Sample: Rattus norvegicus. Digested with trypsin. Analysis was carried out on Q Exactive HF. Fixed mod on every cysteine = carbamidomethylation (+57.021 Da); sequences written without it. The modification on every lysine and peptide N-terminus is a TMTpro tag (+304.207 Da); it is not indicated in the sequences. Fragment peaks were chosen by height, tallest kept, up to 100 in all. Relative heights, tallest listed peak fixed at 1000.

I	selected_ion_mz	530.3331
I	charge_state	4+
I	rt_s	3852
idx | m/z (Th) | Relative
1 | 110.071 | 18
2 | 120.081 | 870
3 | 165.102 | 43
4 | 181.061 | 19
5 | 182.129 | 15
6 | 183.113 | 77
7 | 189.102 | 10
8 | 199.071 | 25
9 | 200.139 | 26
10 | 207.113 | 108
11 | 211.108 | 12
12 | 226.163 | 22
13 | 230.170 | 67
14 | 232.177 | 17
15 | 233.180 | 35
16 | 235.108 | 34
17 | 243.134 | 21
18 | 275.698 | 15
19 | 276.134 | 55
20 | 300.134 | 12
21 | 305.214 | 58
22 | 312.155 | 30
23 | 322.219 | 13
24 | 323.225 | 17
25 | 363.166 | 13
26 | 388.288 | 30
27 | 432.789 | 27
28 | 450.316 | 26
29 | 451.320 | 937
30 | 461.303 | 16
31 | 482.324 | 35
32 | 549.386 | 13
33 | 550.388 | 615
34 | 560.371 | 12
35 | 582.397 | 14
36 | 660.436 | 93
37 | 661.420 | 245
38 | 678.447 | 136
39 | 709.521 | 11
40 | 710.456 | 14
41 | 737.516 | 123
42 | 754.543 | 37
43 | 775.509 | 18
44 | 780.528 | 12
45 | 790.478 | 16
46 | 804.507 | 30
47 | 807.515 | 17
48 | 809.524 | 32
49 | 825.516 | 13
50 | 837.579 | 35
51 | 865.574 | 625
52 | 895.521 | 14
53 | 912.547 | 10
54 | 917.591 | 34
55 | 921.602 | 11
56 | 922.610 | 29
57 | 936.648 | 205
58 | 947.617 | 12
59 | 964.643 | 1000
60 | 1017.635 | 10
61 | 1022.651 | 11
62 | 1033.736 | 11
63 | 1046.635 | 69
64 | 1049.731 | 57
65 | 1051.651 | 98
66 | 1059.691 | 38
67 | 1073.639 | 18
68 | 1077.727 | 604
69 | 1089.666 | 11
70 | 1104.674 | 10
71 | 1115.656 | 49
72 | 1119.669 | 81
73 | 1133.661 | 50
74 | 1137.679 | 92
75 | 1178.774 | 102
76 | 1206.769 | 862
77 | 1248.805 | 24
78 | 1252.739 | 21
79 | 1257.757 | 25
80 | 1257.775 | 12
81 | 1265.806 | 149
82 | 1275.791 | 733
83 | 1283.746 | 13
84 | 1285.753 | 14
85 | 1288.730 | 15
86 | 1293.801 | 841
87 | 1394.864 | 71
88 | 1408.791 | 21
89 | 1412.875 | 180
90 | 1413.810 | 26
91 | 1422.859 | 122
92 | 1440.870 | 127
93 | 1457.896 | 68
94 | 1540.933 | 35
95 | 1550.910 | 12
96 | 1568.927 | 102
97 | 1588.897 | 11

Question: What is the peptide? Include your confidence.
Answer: KQVLESFQVK
Reliability: secure

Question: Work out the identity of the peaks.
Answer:
mz,ion
120.081,imm F
207.113,int. SF-CO
226.163,y1^2+
235.108,int. SF
243.134,int. LE
275.698,y2^2+
276.134,int. FQ
305.214,cleaved tag
363.166,int. SFQ
451.320,y1
550.388,y2
660.436,y3-H2O
661.420,y3-NH3
678.447,y3
709.521,a1
737.516,b1
825.516,y4
837.579,a2
865.574,b2
895.521,y5-NH3
912.547,y5
936.648,a3
947.617,b3-NH3
964.643,b3
1049.731,a4
1077.727,b4
1178.774,a5
1206.769,b5
1265.806,a6
1275.791,b6-H2O
1293.801,b6
1412.875,a7
1422.859,b7-H2O
1440.870,b7
1540.933,a8
1550.910,b8-H2O
1568.927,b8

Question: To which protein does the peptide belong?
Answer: CD9 antigen (Cd9, P40241), residues 168 to 177 (shared; other genes: 1).

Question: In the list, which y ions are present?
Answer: y1, y2, y3, y4 and y5.

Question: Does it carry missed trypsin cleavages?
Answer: Missed cleavages: 1; C-terminal to K1.

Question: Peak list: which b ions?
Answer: b1, b2, b3, b4, b5, b6, b7 and b8.